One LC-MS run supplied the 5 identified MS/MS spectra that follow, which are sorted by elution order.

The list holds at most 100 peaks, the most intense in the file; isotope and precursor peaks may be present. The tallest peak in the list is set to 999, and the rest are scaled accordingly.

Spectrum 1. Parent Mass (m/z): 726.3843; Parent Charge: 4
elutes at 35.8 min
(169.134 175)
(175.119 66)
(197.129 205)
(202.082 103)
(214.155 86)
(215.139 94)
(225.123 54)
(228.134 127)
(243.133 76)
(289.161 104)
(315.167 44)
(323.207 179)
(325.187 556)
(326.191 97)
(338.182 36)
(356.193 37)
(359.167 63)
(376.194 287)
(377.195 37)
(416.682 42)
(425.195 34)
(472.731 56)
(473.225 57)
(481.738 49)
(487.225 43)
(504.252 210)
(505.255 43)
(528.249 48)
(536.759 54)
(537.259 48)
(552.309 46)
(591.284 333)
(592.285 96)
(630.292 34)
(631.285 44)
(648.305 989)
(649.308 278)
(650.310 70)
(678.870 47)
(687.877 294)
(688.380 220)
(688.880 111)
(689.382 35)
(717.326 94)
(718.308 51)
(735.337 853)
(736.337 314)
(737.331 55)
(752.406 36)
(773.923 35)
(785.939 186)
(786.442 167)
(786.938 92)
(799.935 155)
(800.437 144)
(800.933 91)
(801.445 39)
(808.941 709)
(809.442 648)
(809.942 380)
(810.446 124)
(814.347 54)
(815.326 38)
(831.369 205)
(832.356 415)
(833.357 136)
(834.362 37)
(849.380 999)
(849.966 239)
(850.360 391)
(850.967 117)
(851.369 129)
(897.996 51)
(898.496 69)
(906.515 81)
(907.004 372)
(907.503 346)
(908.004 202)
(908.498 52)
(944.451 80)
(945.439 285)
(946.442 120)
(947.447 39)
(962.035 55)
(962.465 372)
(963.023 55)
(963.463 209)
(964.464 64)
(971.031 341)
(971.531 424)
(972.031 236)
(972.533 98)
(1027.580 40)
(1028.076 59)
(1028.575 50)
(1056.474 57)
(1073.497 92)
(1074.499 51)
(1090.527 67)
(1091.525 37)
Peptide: ELPPKPLSRPQQSSAPVQLNSGSQSNR
Probability correct: 99%
Residues whose order the peaks leave open: E1-L2, P3-A15, P16-V17
Assigned peaks: 175.12 = y1; 289.16 = y2; 376.19 = y3; 504.25 = y4; 591.28 = y5; 648.31 = y6; 735.34 = y7; 849.38 = y8; 425.20 = y8(2+); 962.47 = y9; 481.74 = y9(2+); 1090.53 = y10; 243.13 = b2; 808.94 = b15(2+); 907.00 = b17(2+); 971.03 = b18(2+); 1027.58 = b19(2+); 752.41 = b21(3+); 359.17 = y3-NH3; 487.23 = y4-NH3; 630.29 = y6-H2O; 631.29 = y6-NH3; 717.33 = y7-H2O; 718.31 = y7-NH3; 831.37 = y8-H2O; 832.36 = y8-NH3; 416.68 = y8-NH3(2+); 944.45 = y9-H2O; 945.44 = y9-NH3; 472.73 = y9-H2O(2+); 473.23 = y9-NH3(2+); 1073.50 = y10-NH3; 536.76 = y10-H2O(2+); 225.12 = b2-H2O; 799.94 = b15-H2O(2+); 898.00 = b17-H2O(2+); 898.50 = b17-NH3(2+); 962.04 = b18-H2O(2+); 215.14 = a2; 169.13 = int. PV-CO; 197.13 = int. PV; 202.08 = int. NS; 228.13 = int. VQ; 315.17 = int. LNS; 323.21 = int. PPK; 325.19 = int. PVQ; 356.19 = int. QLN; 326.19 = int. PVQ+i; 377.20 = y3+i; 505.26 = y4+i; 537.26 = y10-H2O(2+)+i; 592.29 = y5+i; 649.31 = y6+i; 650.31 = y6+2i; 736.34 = y7+i; 800.44 = b15-H2O(2+)+i; 800.93 = b15-H2O(2+)+2i; 809.44 = b15(2+)+i; 809.94 = b15(2+)+2i; 810.45 = b15(2+)+3i; 833.36 = y8-NH3+i; 834.36 = y8-NH3+2i; 907.50 = b17(2+)+i; 908.00 = b17(2+)+2i; 908.50 = b17(2+)+3i; 946.44 = y9-NH3+i; 947.45 = y9-NH3+2i; 963.46 = y9+i; 964.46 = y9+2i; 971.53 = b18(2+)+i; 972.03 = b18(2+)+2i; 972.53 = b18(2+)+3i; 1028.08 = b19(2+)+i; 1028.58 = b19(2+)+2i; 1074.50 = y10-NH3+i; 1091.53 = y10+i

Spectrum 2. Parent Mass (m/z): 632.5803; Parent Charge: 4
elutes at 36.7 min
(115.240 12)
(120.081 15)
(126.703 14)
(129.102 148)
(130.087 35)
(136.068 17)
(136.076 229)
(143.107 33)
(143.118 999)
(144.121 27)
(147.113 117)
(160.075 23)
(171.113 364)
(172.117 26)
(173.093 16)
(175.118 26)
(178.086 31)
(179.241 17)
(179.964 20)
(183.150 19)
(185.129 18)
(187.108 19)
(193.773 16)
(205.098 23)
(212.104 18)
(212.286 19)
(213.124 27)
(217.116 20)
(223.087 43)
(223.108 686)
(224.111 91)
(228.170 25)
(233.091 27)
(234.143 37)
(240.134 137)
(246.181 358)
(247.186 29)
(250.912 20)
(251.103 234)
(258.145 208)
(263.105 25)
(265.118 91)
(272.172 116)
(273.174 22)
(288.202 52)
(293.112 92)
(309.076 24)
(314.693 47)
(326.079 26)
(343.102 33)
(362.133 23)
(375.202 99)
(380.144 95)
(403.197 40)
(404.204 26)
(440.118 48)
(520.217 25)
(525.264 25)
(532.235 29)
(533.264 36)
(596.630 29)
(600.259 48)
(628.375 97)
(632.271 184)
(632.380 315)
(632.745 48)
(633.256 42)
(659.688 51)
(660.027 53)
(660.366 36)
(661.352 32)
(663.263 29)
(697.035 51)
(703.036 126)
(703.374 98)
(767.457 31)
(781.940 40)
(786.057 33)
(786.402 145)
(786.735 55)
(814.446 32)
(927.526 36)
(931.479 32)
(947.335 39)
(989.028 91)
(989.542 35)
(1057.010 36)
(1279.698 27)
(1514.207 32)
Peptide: GLSYETAENPRPVGQLADRPEVK via the M+1 peak
Probability correct: 90%
Residues whose order the peaks leave open: G1-L2, Y4-E5, T6-Q15, A17-D18, R19-E21
Assigned peaks: 147.11 = y1; 246.18 = y2; 628.38 = y5; 314.69 = y5(2+); 814.45 = y7; 927.53 = y8; 989.03 = y18(2+); 659.69 = y18(3+); 171.11 = b2; 258.15 = b3; 129.10 = y1-H2O; 130.09 = y1-NH3; 228.17 = y2-H2O; 240.13 = b3-H2O; 403.20 = b4-H2O; 532.24 = b5-H2O; 143.12 = a2; 173.09 = int. TA; 185.13 = int. LA; 212.10 = int. NP; 223.11 = int. SY-CO; 233.09 = int. SY-H2O; 251.10 = int. SY; 265.12 = int. YE-CO; 293.11 = int. YE; 362.13 = int. SYE-H2O; 380.14 = int. SYE; 136.08 = imm Y; 144.12 = a2+i; 172.12 = b2+i; 224.11 = int. SY-CO+i; 247.19 = y2+i; 660.03 = y18(3+)+i; 660.37 = y18(3+)+2i

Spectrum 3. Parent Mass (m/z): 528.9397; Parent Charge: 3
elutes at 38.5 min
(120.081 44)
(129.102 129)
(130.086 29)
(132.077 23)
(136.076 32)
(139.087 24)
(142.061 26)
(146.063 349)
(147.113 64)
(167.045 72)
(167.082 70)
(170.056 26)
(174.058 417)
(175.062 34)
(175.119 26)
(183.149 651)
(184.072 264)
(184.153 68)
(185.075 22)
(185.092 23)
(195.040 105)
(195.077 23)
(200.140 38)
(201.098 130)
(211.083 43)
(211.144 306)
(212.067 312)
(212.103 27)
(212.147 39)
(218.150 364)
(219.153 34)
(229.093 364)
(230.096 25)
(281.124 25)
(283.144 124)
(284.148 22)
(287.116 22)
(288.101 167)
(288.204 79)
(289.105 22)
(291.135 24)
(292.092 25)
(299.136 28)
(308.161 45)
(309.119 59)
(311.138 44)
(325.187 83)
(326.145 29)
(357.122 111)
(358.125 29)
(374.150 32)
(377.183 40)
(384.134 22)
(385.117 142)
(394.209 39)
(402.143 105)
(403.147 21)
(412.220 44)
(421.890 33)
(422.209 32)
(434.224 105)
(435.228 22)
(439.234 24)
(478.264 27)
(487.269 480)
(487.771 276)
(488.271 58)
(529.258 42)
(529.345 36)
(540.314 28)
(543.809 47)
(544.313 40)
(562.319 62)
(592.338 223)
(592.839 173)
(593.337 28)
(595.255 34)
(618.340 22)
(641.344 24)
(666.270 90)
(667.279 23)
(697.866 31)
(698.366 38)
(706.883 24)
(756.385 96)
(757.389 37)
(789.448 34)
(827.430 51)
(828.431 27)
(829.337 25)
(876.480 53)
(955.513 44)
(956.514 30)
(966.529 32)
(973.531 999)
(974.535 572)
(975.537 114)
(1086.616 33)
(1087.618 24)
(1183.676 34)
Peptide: [Acetyl]-MNNPIPSNLKSEAK
Probability correct: 99%
Residues whose order the peaks leave open: N8-L9, S11-E12
Assigned peaks: 147.11 = y1; 218.15 = y2; 434.22 = y4; 562.32 = y5; 789.45 = y7; 876.48 = y8; 973.53 = y9; 487.27 = y9(2+); 1086.62 = y10; 543.81 = y10(2+); 1183.68 = y11; 592.34 = y11(2+); 174.06 = b1; 288.10 = b2; 402.14 = b3; 129.10 = y1-H2O; 130.09 = y1-NH3; 200.14 = y2-H2O; 955.51 = y9-H2O; 478.26 = y9-H2O(2+); 697.87 = y13-NH3(2+); 384.13 = b3-H2O; 385.12 = b3-NH3; 595.26 = b5-NH3; 146.06 = a1; 374.15 = a3; 167.08 = int. PS-H2O; 183.15 = int. PI-CO; 185.09 = int. PS; 201.10 = int. NN-CO; 211.14 = int. PI; 212.10 = int. NP; 229.09 = int. NN; 281.12 = int. PSN-H2O; 299.14 = int. PSN; 325.19 = int. NPI; 326.15 = int. NNP; 412.22 = int. IPSN; 540.31 = int. PSNLK; 175.06 = b1+i; 184.15 = int. PI-CO+i; 212.15 = int. PI+i; 219.15 = y2+i; 230.10 = int. NN+i; 289.11 = b2+i; 403.15 = b3+i; 435.23 = y4+i; 487.77 = y9(2+)+i; 488.27 = y9(2+)+2i; 544.31 = y10(2+)+i; 592.84 = y11(2+)+i; 593.34 = y11(2+)+2i; 698.37 = y13-NH3(2+)+i; 956.51 = y9-H2O+i; 974.54 = y9+i; 975.54 = y9+2i; 1087.62 = y10+i

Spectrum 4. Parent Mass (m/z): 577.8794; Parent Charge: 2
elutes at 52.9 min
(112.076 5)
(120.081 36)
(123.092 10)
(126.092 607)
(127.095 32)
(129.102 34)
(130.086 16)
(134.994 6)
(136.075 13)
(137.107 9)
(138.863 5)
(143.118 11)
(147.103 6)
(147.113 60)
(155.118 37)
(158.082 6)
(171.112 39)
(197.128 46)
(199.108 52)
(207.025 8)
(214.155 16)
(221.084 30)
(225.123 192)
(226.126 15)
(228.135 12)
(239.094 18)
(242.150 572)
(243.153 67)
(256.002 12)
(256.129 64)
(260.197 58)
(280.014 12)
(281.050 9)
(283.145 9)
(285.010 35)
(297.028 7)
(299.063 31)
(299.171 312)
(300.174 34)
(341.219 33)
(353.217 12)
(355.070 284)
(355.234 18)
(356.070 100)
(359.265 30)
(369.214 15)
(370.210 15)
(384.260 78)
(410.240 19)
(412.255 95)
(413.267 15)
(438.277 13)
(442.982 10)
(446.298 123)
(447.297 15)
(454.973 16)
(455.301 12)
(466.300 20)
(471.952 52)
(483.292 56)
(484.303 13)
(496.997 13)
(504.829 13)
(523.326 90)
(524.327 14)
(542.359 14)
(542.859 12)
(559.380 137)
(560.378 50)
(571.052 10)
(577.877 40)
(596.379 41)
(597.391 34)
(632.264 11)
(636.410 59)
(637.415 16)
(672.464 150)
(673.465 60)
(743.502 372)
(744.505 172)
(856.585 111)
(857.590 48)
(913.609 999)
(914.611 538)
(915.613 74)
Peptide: [Acetyl]-AKGLAILSVIK
Probability correct: 85%
Next best: AK[Acetyl]GLAILSVIK (prob. 15%)
Residues whose order the peaks leave open: A1-K2
Assigned peaks (top candidate): 147.11 = y1; 260.20 = y2; 359.27 = y3; 446.30 = y4; 559.38 = y5; 672.46 = y6; 743.50 = y7; 856.59 = y8; 913.61 = y9; 242.15 = b2; 299.17 = b3; 412.26 = b4; 483.29 = b5; 596.38 = b6; 355.23 = b7(2+); 504.83 = b10(2+); 129.10 = y1-H2O; 130.09 = y1-NH3; 542.36 = y5-NH3; 225.12 = b2-NH3; 214.16 = a2; 384.26 = a4; 455.30 = a5; 577.88 = p(2+); 143.12 = int. GL-CO; 171.11 = int. GL; 226.13 = b2-NH3+i; 243.15 = b2+i; 300.17 = b3+i; 673.47 = y6+i; 744.51 = y7+i; 857.59 = y8+i; 914.61 = y9+i; 915.61 = y9+2i

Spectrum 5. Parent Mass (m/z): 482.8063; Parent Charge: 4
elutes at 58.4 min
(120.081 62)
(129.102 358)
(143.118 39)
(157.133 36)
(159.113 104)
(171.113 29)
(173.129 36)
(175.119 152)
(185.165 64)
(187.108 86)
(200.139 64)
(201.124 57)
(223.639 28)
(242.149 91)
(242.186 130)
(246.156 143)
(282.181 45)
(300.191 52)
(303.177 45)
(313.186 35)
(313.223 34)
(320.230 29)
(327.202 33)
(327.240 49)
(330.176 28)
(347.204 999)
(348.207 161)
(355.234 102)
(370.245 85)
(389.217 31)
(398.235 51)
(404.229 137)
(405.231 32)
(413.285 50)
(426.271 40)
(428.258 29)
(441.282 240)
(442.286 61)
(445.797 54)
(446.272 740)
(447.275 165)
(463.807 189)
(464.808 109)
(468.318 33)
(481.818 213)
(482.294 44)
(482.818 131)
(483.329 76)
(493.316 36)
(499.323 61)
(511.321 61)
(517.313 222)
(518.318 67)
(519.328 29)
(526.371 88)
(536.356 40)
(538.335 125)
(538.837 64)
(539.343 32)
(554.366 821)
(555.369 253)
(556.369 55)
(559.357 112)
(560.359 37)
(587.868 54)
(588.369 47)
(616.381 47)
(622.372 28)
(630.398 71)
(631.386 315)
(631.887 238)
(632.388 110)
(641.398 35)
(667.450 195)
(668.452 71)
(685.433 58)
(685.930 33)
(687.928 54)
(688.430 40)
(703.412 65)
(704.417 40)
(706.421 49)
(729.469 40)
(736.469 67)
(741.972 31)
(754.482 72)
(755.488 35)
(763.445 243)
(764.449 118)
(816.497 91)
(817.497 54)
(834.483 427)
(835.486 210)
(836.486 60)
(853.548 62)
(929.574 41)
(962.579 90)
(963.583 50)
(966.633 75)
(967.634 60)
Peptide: AKGLAILSVIKAGFLVTAR
Probability correct: 95%
Residues whose order the peaks leave open: A1-K2, G3-L4
Assigned peaks: 175.12 = y1; 246.16 = y2; 347.20 = y3; 446.27 = y4; 223.64 = y4(2+); 559.36 = y5; 706.42 = y6; 763.45 = y7; 834.48 = y8; 962.58 = y9; 538.34 = y10(2+); 587.87 = y11(2+); 631.39 = y12(2+); 687.93 = y13(2+); 200.14 = b2; 370.25 = b4; 441.28 = b5; 554.37 = b6; 667.45 = b7; 754.48 = b8; 853.55 = b9; 966.63 = b10; 685.43 = b14(2+); 741.97 = b15(2+); 330.18 = y3-NH3; 428.26 = y4-H2O; 120.08 = b3-H2O(2+); 536.36 = b6-H2O; 736.47 = b8-H2O; 413.29 = a5; 526.37 = a6; 143.12 = int. GL-CO; 159.11 = int. SV-CO; 171.11 = int. GL; 173.13 = int. LS-CO; 187.11 = int. SV; 201.12 = int. LS; 242.15 = int. GLA; 242.19 = int. IK; 282.18 = int. LSV-H2O; 300.19 = int. LSV; 313.22 = int. IKA; 355.23 = int. GLAI; 389.22 = int. AGFL; 404.23 = int. KAGF; 348.21 = y3+i; 405.23 = int. KAGF+i; 442.29 = b5+i; 447.28 = y4+i; 538.84 = y10(2+)+i; 539.34 = y10(2+)+2i; 555.37 = b6+i; 556.37 = b6+2i; 560.36 = y5+i; 588.37 = y11(2+)+i; 631.89 = y12(2+)+i; 632.39 = y12(2+)+2i; 668.45 = b7+i; 685.93 = b14(2+)+i; 688.43 = y13(2+)+i; 755.49 = b8+i; 764.45 = y7+i; 835.49 = y8+i; 836.49 = y8+2i; 963.58 = y9+i; 967.63 = b10+i

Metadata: Material from Homo sapiens was analysed. Peptides were generated by digestion with trypsin. Fragmentation mode: HCD.